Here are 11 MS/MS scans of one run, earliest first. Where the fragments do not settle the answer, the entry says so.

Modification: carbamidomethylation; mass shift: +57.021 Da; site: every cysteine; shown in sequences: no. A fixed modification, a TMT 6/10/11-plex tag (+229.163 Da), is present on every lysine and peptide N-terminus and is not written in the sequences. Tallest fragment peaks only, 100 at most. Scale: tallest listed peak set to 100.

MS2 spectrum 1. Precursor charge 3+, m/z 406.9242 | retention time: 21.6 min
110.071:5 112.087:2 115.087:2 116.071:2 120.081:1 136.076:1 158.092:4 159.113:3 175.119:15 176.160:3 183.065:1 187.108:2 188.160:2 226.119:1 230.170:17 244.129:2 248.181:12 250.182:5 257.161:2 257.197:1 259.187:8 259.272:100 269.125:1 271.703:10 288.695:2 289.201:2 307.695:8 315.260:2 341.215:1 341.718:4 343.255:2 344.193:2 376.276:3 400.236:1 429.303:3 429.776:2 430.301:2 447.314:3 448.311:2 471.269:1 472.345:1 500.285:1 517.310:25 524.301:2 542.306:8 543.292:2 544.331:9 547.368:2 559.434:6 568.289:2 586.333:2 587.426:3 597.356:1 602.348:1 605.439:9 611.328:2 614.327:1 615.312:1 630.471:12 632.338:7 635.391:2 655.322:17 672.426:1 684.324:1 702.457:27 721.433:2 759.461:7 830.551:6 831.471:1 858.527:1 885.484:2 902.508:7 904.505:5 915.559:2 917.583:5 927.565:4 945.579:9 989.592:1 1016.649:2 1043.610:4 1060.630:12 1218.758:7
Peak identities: y1 +R at 175.119, y5 at 517.310, y6 +N(deam) at 632.338, b1 +K at 587.426, b2 +N(deam) at 702.457, b4++ +GV at 429.776, b5 +S at 945.579, y1-NH3 at 158.092, y2-NH3 at 257.161, y3-NH3 at 344.193, y5-NH3 at 500.285, y6-H2O at 614.327, y6-NH3 at 615.312, b5-H2O at 927.565, a1 at 559.434, a5 at 917.583, p at 1218.758, int(GVS-H2O) at 226.119, int(GVS) at 244.129, immonium R-NH3 at 112.087, whole tag at 230.170
Call: KN(deam)GVSVR
Est. probability: 99%
PTMs: deamidation on N2; Monoisotopic mass: 1217.7498 Da; Intensity explained: 31%; Backbone bonds with an ion: 5 of 6; Source protein: Minor cardiolipin synthase ClsB (clsB, P45865); Organism: Bacillus subtilis

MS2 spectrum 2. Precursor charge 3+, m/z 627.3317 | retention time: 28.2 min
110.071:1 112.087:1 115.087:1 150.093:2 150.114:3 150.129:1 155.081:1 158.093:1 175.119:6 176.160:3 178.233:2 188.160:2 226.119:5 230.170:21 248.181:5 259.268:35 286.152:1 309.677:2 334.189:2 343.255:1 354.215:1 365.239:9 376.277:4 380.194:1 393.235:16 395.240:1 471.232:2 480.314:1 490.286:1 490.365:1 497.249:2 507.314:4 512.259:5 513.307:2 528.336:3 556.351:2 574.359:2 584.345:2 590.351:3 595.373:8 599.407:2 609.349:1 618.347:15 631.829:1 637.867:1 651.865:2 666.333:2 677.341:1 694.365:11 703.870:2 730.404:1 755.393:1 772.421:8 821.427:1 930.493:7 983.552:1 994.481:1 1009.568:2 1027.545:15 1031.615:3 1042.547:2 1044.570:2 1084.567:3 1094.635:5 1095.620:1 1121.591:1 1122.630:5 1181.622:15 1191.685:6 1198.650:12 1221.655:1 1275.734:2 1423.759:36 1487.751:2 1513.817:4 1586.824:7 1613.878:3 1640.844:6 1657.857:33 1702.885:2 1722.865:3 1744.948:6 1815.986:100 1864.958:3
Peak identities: y1 +R at 175.119, y11++ at 631.829, y13 +PQ at 1487.751, b1 +Y at 393.235, b2 +P at 490.286, b3 +Q at 618.347, b5 +PG at 772.421, b8 +PPR at 1122.630, y1-NH3 at 158.093, y2-NH3 at 286.152, y4-NH3 at 497.249, y6-CH4SO at 694.365, y8-NH3 at 994.481, y9-CH4SO at 1044.570, y11-CH4SO at 1198.650, y13-CH4SO at 1423.759, b5-NH3 at 755.393, b12-CH4SO at 1513.817, a1 at 365.239, a3 at 590.351, a8 at 1094.635, immonium R-NH3 at 112.087, whole tag at 230.170
Call: YPQPGPPRPM(ox)PNQR
Est. probability: 75%

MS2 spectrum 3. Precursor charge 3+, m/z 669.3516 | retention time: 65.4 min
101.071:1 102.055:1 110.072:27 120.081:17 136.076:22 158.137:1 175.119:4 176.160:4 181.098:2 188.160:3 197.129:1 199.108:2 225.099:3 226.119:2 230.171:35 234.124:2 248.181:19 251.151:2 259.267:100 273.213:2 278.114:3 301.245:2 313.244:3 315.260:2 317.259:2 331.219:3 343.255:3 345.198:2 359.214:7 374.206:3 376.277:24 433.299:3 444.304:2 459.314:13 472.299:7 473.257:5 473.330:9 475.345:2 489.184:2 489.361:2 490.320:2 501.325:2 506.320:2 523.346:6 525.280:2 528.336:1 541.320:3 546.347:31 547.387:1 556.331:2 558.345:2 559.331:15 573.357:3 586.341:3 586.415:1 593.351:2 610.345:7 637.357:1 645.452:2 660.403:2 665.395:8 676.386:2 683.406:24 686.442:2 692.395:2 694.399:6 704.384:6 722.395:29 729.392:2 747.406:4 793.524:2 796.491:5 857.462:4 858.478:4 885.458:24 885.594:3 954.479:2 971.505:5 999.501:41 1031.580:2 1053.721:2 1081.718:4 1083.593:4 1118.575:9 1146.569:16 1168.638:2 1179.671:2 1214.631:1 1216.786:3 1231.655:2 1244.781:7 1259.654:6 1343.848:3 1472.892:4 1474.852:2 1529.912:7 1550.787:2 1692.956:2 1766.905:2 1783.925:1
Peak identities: y1 +K at 376.277, y3 +SM(ox) at 610.345, y4 +H at 747.406, y4++ at 374.206, b1 +E at 359.214, b2 +I at 472.299, b3 +S at 559.331, b4 +Y at 722.395, b5 +Y at 885.458, b6 +N at 999.501, b7 +F at 1146.569, b8 +L at 1259.654, y2-CH4SO at 459.314, y3-CH4SO at 546.347, y4-CH4SO at 683.406, y4-H2O at 729.392, y5-CH4SO at 796.491, b3-H2O at 541.320, b4-H2O at 704.384, a1 at 331.219, a2 at 444.304, a4 at 694.399, a5 at 857.462, a6 at 971.505, a7 at 1118.575, a8 at 1231.655, immonium E at 102.055, immonium H at 110.072, immonium F at 120.081, immonium Y at 136.076, whole tag at 230.171
Call: EISYYNFLHSM(ox)K
Est. probability: 99%
PTMs: oxidation on M11; Monoisotopic mass: 2005.0385 Da; Intensity explained: 57%; Backbone bonds with an ion: 10 of 11; Source protein: Spore coat protein B (cotB, P07789); Organism: Bacillus subtilis

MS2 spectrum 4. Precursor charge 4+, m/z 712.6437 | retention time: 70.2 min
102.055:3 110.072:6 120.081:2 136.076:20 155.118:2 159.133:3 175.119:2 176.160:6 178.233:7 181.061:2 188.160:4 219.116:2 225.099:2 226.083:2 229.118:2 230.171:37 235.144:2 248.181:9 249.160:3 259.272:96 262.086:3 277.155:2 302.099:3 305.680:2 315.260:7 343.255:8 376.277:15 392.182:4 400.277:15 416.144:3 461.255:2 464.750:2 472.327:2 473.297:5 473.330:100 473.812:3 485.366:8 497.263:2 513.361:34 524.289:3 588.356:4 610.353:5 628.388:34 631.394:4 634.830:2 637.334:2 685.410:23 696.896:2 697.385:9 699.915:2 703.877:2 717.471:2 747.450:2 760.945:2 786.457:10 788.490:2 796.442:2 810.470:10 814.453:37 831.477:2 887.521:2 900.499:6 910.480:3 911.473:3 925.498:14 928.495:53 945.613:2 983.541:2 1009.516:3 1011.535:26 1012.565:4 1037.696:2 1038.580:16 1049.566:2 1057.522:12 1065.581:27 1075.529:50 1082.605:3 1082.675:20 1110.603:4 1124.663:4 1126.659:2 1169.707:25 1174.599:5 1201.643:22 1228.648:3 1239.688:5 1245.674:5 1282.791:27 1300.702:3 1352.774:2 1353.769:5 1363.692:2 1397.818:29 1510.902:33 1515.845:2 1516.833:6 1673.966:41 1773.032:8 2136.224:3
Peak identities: y1 +K at 376.277, y2 +P at 473.330, y3 +D at 588.356, y4 +K at 945.613, y5 +H at 1082.675, y6 +S at 1169.707, y7 +L at 1282.791, y8 +D at 1397.818, y9 +L at 1510.902, y10 +Y at 1673.966, y11 +V at 1773.032, y15++ at 1110.603, b1 +L at 343.255, b2 +G at 400.277, b3 +I at 513.361, b4 +N(deam) at 628.388, b5 +G at 685.410, b6 +E at 814.453, b7 +N at 928.495, b8 +M(ox) at 1075.529, b9 +V at 1174.599, b6-H2O at 796.442, b7-H2O at 910.480, b7-NH3 at 911.473, b8-CH4SO at 1011.535, b8-H2O at 1057.522, a1 at 315.260, a3 at 485.366, a6 at 786.457, a7 at 900.499, int(SH) at 225.099, int(IN(deam)) at 229.118, int(YL-CO) at 249.160, int(NM(ox)) at 262.086, int(YL) at 277.155, int(N(deam)GE) at 302.099, int(YLD) at 392.182, int(N(deam)GEN) at 416.144, int(HKD) at 610.353, int(SHKD) at 697.385, immonium E at 102.055, immonium H at 110.072, immonium Y at 136.076, whole tag at 230.171
Call: LGIN(deam)GENM(ox)VYLDLSHKDPK
Est. probability: 99%
PTMs: deamidation on N4 and oxidation on M8; Monoisotopic mass: 2846.5457 Da; Intensity explained: 69%; Backbone bonds with an ion: 18 of 18; Source protein: Succinate dehydrogenase flavoprotein subunit (sdhA, P08065); Organism: Bacillus subtilis

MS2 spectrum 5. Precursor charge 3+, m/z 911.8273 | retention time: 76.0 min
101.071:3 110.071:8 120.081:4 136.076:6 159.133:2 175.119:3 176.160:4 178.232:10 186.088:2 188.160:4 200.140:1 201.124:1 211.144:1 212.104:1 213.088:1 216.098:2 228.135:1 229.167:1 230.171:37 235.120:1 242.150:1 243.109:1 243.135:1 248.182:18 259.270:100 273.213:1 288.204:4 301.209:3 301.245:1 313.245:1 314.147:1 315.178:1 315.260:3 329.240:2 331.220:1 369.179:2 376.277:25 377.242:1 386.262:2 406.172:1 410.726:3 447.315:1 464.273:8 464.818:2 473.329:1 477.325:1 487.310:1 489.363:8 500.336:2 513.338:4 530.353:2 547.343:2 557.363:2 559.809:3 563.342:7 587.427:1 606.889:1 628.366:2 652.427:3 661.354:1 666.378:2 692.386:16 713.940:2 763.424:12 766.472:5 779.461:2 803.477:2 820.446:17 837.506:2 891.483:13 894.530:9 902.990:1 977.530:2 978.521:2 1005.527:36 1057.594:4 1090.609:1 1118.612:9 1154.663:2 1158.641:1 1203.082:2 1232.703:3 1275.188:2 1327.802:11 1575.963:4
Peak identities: y1 +K at 376.277, y2 +I at 489.363, y3 +Y at 652.427, y4 +N at 766.472, y5 +A at 837.506, y6 +G at 894.530, y7 +Y at 1057.594, y8 +T at 1158.641, b1 +A at 301.209, b2 +Y at 464.273, b3 +V at 563.342, b4 +E at 692.386, b5 +A at 763.424, b6 +G at 820.446, b7 +A at 891.483, b8 +N at 1005.527, b9 +I at 1118.612, a1 at 273.213, a8 at 977.530, a9 at 1090.609, int(GAN) at 243.109, int(AGAN) at 314.147, int(YGAN) at 406.172, immonium Q at 101.071, immonium Y at 136.076, whole tag at 230.171
Call: AYVEAGANIIQTNTYGANYIK isolated at M+1
Est. probability: 95%
PTMs: only the fixed ones; Monoisotopic mass: 2731.4587 Da; Intensity explained: 48%; Backbone bonds with an ion: 17 of 20; Source protein: Bifunctional homocysteine S-methyltransferase/5,10-methylenetetrahydrofolate reductase (yitJ, O06745); Organism: Bacillus subtilis

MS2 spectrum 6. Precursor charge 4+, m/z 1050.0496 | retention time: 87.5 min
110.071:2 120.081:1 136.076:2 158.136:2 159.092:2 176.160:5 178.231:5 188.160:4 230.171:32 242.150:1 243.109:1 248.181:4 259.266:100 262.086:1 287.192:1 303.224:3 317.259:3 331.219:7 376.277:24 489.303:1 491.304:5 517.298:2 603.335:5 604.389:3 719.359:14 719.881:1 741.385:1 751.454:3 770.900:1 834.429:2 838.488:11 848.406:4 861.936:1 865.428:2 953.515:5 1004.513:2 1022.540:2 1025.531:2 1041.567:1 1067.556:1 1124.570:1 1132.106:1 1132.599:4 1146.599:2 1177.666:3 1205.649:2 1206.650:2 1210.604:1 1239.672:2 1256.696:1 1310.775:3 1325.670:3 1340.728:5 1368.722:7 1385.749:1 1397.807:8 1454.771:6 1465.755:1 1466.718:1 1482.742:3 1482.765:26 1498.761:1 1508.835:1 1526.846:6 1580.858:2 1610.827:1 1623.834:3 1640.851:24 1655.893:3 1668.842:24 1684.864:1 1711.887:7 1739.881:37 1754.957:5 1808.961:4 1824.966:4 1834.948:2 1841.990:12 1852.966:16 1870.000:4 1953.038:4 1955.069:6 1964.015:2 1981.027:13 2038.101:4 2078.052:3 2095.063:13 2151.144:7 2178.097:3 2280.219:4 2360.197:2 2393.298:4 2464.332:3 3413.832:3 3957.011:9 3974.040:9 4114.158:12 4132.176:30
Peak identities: y1 +K at 376.277, y2 +D at 491.304, y3 +L at 604.389, y4 +F at 751.454, y5 +S at 838.488, y6 +D at 953.515, y7 +K at 1310.775, y8 +S at 1397.807, y9 +E at 1526.846, y10 +E at 1655.893, y11 +V at 1754.957, y12 +S at 1841.990, y13 +I at 1955.069, b1 +T at 331.219, b2 +W at 517.298, b4 +SD at 719.359, b5 +E at 848.406, b6 +K at 1205.649, b6++ at 603.335, b7 +Y at 1368.722, b8 +N at 1482.765, b9 +W at 1668.842, b10 +A at 1739.881, b11 +L at 1852.966, b12 +Q at 1981.027, b13 +N at 2095.063, y9-H2O at 1508.835, y12-NH3 at 1824.966, y16-CH4SO at 2280.219, y17-CH4SO at 2393.298, y18-CH4SO at 2464.332, y23-CH4SO at 3413.832, b10-NH3++ at 861.936, b11-H2O at 1834.948, b12-NH3 at 1964.015, b13-NH3 at 2078.052, b14-CH4SO at 2178.097, a1 at 303.224, a2 at 489.303, a6 at 1177.666, a7 at 1340.728, a8 at 1454.771, a9 at 1640.851, a10 at 1711.887, a12 at 1953.038, int(LQ) at 242.150, int(QN) at 243.109, int(NM(ox)) at 262.086, immonium F at 120.081, immonium Y at 136.076, immonium W at 159.092, whole tag at 230.171, b6 M+1 at 1206.650
Call: TWSDEKYNWALQNM(ox)ISVEESKDSFLDK isolated at M+1
Est. probability: 98%
PTMs: oxidation on M14; Monoisotopic mass: 4195.1595 Da; Intensity explained: 61%; Backbone bonds with an ion: 25 of 26; Source protein: Spore coat protein S (cotS, P46914); Organism: Bacillus subtilis

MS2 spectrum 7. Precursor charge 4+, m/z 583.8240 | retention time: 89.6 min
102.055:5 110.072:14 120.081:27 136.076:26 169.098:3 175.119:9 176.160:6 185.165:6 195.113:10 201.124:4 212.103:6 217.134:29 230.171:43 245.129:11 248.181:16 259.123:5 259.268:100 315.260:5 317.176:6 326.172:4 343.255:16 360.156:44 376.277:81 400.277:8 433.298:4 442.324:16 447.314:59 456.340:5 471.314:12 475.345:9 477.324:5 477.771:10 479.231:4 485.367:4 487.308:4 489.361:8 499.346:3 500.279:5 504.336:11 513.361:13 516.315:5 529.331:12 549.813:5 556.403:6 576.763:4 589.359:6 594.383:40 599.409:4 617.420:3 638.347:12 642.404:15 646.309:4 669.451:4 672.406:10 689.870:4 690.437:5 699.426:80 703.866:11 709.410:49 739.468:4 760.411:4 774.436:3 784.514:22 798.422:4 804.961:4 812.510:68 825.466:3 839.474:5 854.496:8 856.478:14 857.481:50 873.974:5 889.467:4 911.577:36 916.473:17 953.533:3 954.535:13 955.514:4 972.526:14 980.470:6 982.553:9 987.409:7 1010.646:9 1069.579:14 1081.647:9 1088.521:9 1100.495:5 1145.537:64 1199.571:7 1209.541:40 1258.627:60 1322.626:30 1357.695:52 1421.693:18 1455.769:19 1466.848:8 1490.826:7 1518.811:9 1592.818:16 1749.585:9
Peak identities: y1 +K at 376.277, y2 +A at 447.314, y3 +G at 504.336, y9++ at 576.763, y10 +G at 1209.541, y11 +I at 1322.626, y12 +V at 1421.693, b1 +L at 343.255, b2 +G at 400.277, b3 +I at 513.361, b4 +E at 642.404, b5 +G at 699.426, b6 +L at 812.510, b7 +V at 911.577, b8 +V at 1010.646, y3-NH3 at 487.308, y9-CH4SO at 1088.521, y10-CH4SO at 1145.537, y11-CH4SO at 1258.627, y12-CH4SO at 1357.695, a1 at 315.260, a3 at 485.367, a6 at 784.514, immonium E at 102.055, immonium Y at 136.076, whole tag at 230.171
Call: LGIEGLVVIGGDGSYM(ox)GAK with a sodium ion in place of a proton (+21.982 Da); the site is not settled
Est. probability: 90%
Source protein: ATP-dependent 6-phosphofructokinase (pfkA, O34529); Organism: Bacillus subtilis

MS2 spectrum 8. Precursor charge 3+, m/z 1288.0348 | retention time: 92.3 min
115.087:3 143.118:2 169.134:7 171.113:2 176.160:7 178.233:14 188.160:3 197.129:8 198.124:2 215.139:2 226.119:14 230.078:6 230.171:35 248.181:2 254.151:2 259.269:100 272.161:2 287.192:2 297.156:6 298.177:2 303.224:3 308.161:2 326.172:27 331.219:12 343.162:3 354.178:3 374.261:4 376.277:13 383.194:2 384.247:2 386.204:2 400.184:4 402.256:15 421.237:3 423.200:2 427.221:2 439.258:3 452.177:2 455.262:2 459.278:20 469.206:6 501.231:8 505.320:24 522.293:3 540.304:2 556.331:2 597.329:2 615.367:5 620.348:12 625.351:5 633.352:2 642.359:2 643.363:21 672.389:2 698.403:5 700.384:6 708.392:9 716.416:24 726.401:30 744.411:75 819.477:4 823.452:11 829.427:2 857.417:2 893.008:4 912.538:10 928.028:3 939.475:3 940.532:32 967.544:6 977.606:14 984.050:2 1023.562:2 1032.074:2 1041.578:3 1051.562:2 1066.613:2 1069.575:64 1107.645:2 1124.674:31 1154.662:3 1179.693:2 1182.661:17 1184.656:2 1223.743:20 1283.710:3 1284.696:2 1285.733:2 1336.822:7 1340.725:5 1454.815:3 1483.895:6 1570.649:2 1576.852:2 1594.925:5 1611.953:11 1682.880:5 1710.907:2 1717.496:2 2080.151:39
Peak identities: y1 +K at 376.277, y2 +E at 505.320, y3 +D at 620.348, y4 +K at 977.606, y5 +F at 1124.674, y6 +V at 1223.743, y7 +L at 1336.822, y8 +F at 1483.895, y9 +Q at 1611.953, y12++ +AGD at 928.028, y14 +PQ at 2080.151, b1 +T at 331.219, b2 +A at 402.256, b3 +G at 459.278, b4 +P at 556.331, b5 +S at 643.363, b6 +T at 744.411, b8 +PV at 940.532, b9 +E at 1069.575, b10 +I at 1182.661, b11 +T at 1283.710, b12 +G at 1340.725, b15 +LND at 1682.880, y5-NH3 at 1107.645, y9-NH3 at 1594.925, y14-NH3++ at 1032.074, b2-H2O at 384.247, b5-H2O at 625.351, b6-H2O at 726.401, b7-H2O at 823.452, b9-H2O at 1051.562, a1 at 303.224, a2 at 374.261, a5 at 615.367, a6 at 716.416, a8 at 912.538, a9 at 1041.578, a10 at 1154.662, int(GL-CO) at 143.118, int(PV-CO) at 169.134, int(GL) at 171.113, int(PV) at 197.129, int(PQ-CO) at 198.124, int(IT) at 215.139, int(PQ) at 226.119, int(ND) at 230.078, int(ITG-H2O) at 254.151, int(ITG) at 272.161, int(PQA) at 297.156, int(TPV) at 298.177, int(PVE-H2O) at 308.161, int(PVE) at 326.172, int(LND) at 343.162, int(PQAG) at 354.178, int(PSTP) at 383.194, int(TGLN) at 386.204, int(GLND) at 400.184, int(TPVE) at 427.221, int(PVEI) at 439.258, int(PQAGD) at 469.206, int(PVEIT) at 540.304, int(PVEITG) at 597.329, whole tag at 230.171
Call: TAGPSTPVEITGLNDVPQAGDQFLVFKDEK isolated at M+1
Est. probability: 98%
PTMs: only the fixed ones; Monoisotopic mass: 3860.0816 Da; Intensity explained: 76%; Backbone bonds with an ion: 23 of 29; Source protein: Translation initiation factor IF-2 (infB, P17889); Organism: Bacillus subtilis

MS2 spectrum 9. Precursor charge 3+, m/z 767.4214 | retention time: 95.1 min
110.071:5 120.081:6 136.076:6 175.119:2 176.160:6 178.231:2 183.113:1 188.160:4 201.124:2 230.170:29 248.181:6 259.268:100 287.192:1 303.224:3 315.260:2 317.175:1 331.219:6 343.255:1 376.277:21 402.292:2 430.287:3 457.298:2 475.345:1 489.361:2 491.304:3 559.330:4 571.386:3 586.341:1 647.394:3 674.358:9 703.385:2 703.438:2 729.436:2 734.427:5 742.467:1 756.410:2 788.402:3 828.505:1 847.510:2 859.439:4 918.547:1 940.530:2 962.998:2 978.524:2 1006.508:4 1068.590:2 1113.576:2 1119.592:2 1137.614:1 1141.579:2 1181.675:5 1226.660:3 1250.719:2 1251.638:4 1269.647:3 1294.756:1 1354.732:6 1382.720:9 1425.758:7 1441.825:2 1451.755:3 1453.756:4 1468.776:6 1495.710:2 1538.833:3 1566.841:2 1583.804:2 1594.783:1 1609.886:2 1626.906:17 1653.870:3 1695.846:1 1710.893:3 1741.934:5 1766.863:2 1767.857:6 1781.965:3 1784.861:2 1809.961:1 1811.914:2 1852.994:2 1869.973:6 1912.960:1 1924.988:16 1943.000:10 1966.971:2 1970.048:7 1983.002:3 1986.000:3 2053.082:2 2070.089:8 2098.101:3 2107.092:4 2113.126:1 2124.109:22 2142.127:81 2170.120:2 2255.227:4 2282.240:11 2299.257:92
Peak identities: none made
Call: not identified

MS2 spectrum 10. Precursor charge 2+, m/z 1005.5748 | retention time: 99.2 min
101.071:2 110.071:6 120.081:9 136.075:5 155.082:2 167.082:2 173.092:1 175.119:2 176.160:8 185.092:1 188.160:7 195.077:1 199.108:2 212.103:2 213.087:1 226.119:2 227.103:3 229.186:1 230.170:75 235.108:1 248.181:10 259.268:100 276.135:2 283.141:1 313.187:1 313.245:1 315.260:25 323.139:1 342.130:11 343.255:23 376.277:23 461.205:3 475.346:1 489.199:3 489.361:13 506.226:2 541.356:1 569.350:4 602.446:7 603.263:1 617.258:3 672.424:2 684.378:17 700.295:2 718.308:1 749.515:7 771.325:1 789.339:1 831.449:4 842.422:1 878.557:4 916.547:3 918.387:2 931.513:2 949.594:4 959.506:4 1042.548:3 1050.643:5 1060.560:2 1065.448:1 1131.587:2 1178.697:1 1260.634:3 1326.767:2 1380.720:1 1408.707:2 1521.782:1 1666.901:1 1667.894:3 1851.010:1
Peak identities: y1 +K at 376.277, y2 +L at 489.361, y3 +L at 602.446, y4 +F at 749.515, y5 +E at 878.557, y6 +A at 949.594, y7 +T at 1050.643, y8 +Q at 1178.697, y12 at 1666.901, b1 +L at 343.255, b3 +PE at 569.350, b4 +D at 684.378, b5 +F at 831.449, b6 +Q at 959.506, b7 +T at 1060.560, b8 +A at 1131.587, b9 +E at 1260.634, b7-H2O at 1042.548, a1 at 315.260, a3 at 541.356, a6 at 931.513, int(PED) at 342.130, int(PEDF) at 489.199, int(PEDFQ) at 617.258, int(PEDFQT) at 718.308, immonium Q at 101.071, immonium F at 120.081, whole tag at 230.170, y12 M+1 at 1667.894
Call: LPEDFQTAEFLLK isolated at M+1
Est. probability: 99%
PTMs: only the fixed ones; Monoisotopic mass: 2008.1287 Da; Intensity explained: 58%; Backbone bonds with an ion: 11 of 12; Source protein: Acetyl-coenzyme A carboxylase carboxyl transferase subunit beta (accD, C0SP93); Organism: Bacillus subtilis

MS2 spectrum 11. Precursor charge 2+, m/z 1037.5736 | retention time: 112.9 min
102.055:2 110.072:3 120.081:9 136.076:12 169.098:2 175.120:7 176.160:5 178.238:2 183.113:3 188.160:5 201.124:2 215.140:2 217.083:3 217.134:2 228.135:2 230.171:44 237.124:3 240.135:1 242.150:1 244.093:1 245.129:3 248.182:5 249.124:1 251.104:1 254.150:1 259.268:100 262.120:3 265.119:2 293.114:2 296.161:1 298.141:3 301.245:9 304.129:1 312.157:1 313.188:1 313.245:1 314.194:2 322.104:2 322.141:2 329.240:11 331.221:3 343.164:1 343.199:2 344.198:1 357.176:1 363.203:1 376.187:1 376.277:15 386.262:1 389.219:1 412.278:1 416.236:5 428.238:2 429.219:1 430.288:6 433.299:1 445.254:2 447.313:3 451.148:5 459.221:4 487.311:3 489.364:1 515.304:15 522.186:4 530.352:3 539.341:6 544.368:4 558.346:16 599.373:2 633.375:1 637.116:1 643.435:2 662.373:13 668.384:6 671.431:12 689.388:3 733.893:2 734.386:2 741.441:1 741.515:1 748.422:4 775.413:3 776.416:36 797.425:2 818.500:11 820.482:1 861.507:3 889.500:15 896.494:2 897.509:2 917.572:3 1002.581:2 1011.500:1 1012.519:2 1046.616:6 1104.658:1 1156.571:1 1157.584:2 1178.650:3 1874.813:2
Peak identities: y1 +K at 376.277, y2 +Y at 539.341, y3 +E at 668.384, y4 +E at 797.425, y5 +V at 896.494, y7 +EM at 1156.571, b1 +V at 329.240, b2 +T at 430.288, b3 +Q at 558.346, b4 +L at 671.431, b5 +F at 818.500, b6 +V at 917.572, b7 +E at 1046.616, b2-H2O at 412.278, a1 at 301.245, a3 at 530.352, a4 at 643.435, int(TQL) at 343.199, int(FVE) at 376.187, int(QLF) at 389.219, immonium E at 102.055, immonium F at 120.081, immonium Y at 136.076, whole tag at 230.171, y7 M+1 at 1157.584
Call: VTQLFVEMVEEYK isolated at M+1
Est. probability: 99%
PTMs: only the fixed ones; Monoisotopic mass: 2072.1270 Da; Intensity explained: 35%; Backbone bonds with an ion: 12 of 12; Source protein: Pyridoxal 5'-phosphate synthase subunit PdxT (pdxT, P37528); Organism: Bacillus subtilis

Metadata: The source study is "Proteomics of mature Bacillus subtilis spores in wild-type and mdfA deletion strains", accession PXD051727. This one is from Bacillus subtilis PY79. Sample conditions: strain: PY79; material: mature spores; extract: high pH reversed-phase peptide fraction; fraction: 5. Cleavage enzyme: trypsin. What were the spectra measured on? Orbitrap Fusion.